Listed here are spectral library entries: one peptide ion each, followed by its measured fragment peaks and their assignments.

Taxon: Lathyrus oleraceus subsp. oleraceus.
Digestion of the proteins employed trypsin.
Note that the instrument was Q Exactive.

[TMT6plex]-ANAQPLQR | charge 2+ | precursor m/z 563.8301
110.072 = 0.66
112.087 = 0.06 imm. R-NH3
115.087 = 0.10
116.071 = 0.07
156.077 = 0.28
158.092 = 0.11 y(1)-NH3
173.150 = 0.06
175.119 = 0.51 y(1)
183.149 = 0.17
188.160 = 0.09
211.144 = 0.11
226.119 = 0.18
229.130 = 0.07
230.170 = 0.70 cleaved tag
243.109 = 0.08
243.647 = 0.07
251.248 = 0.82
252.161 = 0.07
253.242 = 0.45
253.254 = 0.43
255.261 = 0.59
257.255 = 0.51
257.268 = 0.49
261.269 = 0.53
268.141 = 0.11
269.124 = 0.10
273.212 = 0.15 a(1)
286.151 = 0.22 y(2)-NH3
287.191 = 0.15
301.207 = 0.20 b(1)
303.177 = 0.07 y(2)
307.114 = 0.08
307.677 = 0.09
313.151 = 0.06
339.202 = 0.20 int QPL
384.244 = 0.06
387.255 = 0.07 a(2)
415.250 = 0.37 b(2)
449.188 = 0.06
458.293 = 0.18 a(3)
469.333 = 0.23
486.287 = 0.48 b(3)
496.287 = 0.35 y(4)-NH3
497.328 = 0.35
503.314 = 0.27
513.315 = 0.36 y(4)
568.401 = 0.11
586.352 = 0.29 a(4)
596.397 = 0.27
597.319 = 0.10 b(4)-NH3
614.346 = 1.00 b(4)
712.408 = 0.07 y(6)
809.427 = 0.07 y(7)-NH3
824.483 = 0.07 b(6)
826.448 = 0.18 y(7)
879.380 = 0.07
897.491 = 0.14
951.500 = 0.07
968.527 = 0.23
969.526 = 0.68
971.537 = 0.12
972.535 = 0.40
1109.630 = 0.10
1126.650 = 0.81 parent
Confidence: secure

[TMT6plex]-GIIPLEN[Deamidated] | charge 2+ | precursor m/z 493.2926
134.045 = 0.14 y(1)
181.061 = 0.02
183.149 = 0.14 int IP-CO
199.071 = 0.01
211.144 = 0.07 int IP
215.139 = 0.01 int LE-CO
227.066 = 0.06
230.170 = 0.05 cleaved tag
243.134 = 0.02 int LE
245.077 = 0.20 y(2)-H2O
253.242 = 0.03
253.254 = 0.03
255.248 = 0.03
255.261 = 0.02
257.255 = 0.02
257.268 = 0.01
259.197 = 0.03 a(1)
261.269 = 0.02
263.087 = 0.01 y(2)
287.191 = 0.22 b(1)
340.186 = 0.02 int PLE
372.280 = 0.35 a(2)
399.272 = 0.01
399.293 = 0.04
400.275 = 0.73 b(2)
469.370 = 0.02
485.365 = 0.16 a(3)
512.356 = 0.02
513.360 = 1.00 b(3)
566.423 = 0.01
610.412 = 0.03 b(4)
695.501 = 0.06 a(5)
723.496 = 0.05 b(5)
Confidence: secure

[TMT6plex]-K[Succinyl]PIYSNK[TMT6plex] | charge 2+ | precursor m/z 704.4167
110.072 = 0.03
136.076 = 0.02 imm. Y
173.149 = 0.03
175.156 = 0.02
183.149 = 0.08
186.153 = 0.03
188.160 = 0.06
211.144 = 0.07
230.170 = 0.95 cleaved tag
247.197 = 0.02
248.180 = 0.03
253.248 = 0.82
255.255 = 0.93
257.263 = 0.98
259.272 = 1.00
273.212 = 0.02
311.238 = 0.02
313.243 = 0.05
315.259 = 0.03
330.269 = 0.04
331.254 = 0.03
344.213 = 0.04
345.196 = 0.02
351.311 = 0.05
359.249 = 0.02 y(1)-NH3
374.208 = 0.03 int PIY
376.275 = 0.18 y(1)
414.290 = 0.02
430.286 = 0.07 a(1)
455.319 = 0.05
457.277 = 0.02
458.281 = 0.55 b(1)
473.293 = 0.03 y(2)-NH3
474.238 = 0.02
490.318 = 0.10 y(2)
540.408 = 0.02
545.277 = 0.02
555.333 = 0.06 b(2)
568.401 = 0.03
577.351 = 0.18 y(3)
640.422 = 0.09 a(3)
668.419 = 0.07 b(3)
691.339 = 0.02
695.905 = 0.02 parent-NH3++
740.413 = 0.22 y(4)
794.422 = 0.03
803.487 = 0.04 a(4)
831.477 = 0.03 b(4)
853.499 = 0.03 y(5)
932.542 = 0.03 y(6)-H2O
933.524 = 0.03 y(6)-NH3
950.550 = 0.32 y(6)
1033.544 = 0.03
1050.568 = 0.02
1133.664 = 0.03
1149.677 = 0.05
1152.692 = 0.06
1233.687 = 0.02
1249.691 = 0.07
1251.708 = 0.10
1253.703 = 0.03
1307.808 = 0.28
1400.527 = 0.02
1407.825 = 0.21 parent
Confidence: probable